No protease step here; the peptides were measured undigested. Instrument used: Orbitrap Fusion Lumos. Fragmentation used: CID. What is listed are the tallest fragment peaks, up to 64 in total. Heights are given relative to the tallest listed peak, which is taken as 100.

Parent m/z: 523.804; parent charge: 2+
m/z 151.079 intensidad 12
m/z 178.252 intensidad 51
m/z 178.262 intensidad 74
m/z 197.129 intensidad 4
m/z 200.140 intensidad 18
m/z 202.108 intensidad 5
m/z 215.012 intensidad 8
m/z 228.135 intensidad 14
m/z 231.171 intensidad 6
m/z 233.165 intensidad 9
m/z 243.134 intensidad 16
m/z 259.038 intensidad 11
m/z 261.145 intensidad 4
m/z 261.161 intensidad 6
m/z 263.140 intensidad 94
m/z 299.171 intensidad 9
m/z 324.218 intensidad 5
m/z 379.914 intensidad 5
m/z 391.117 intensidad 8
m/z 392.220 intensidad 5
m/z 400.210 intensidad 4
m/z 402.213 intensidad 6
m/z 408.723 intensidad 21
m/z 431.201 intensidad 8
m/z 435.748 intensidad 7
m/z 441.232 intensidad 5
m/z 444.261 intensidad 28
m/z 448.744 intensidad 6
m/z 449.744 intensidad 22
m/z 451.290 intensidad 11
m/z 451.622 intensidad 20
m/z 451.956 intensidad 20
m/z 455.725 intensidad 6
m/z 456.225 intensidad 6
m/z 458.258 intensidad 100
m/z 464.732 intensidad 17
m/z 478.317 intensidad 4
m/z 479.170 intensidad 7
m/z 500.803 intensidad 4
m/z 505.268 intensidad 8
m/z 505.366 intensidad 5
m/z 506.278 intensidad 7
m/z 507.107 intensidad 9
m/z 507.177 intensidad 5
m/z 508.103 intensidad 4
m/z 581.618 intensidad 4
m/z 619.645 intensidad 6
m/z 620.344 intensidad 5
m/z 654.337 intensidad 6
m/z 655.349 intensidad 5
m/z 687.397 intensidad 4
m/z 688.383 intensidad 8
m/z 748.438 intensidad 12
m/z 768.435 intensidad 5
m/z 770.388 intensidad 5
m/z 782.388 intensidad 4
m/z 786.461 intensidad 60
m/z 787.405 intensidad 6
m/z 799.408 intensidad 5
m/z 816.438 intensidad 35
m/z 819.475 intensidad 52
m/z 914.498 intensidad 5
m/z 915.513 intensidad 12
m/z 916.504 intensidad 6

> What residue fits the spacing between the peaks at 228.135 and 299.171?
The gap equals 71.036 and corresponds to alanine (A), which has a residue mass of 71.037.

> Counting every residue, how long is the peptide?
The peptide has 9 residues.

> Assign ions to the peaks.
a2+ = 200.140, b2+ = 228.135, y2+ = 231.171, b3+ = 299.171, b7-NH3++ = 400.210, b7++ = 408.723, b8-NH3++ = 449.744, b8++ = 458.258, y5+ = 620.344, b6+ = 688.383, y6+ = 748.438, b7-NH3+ = 799.408, b7+ = 816.438, y7+ = 819.475, b8+ = 915.513

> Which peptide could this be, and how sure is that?
NLAKFNQVL
Assignment confidence: confident

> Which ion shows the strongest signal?
The ion at m/z 458.258 is b8++, corresponding to the first 8 residues (NLAKFNQV), charge 2+.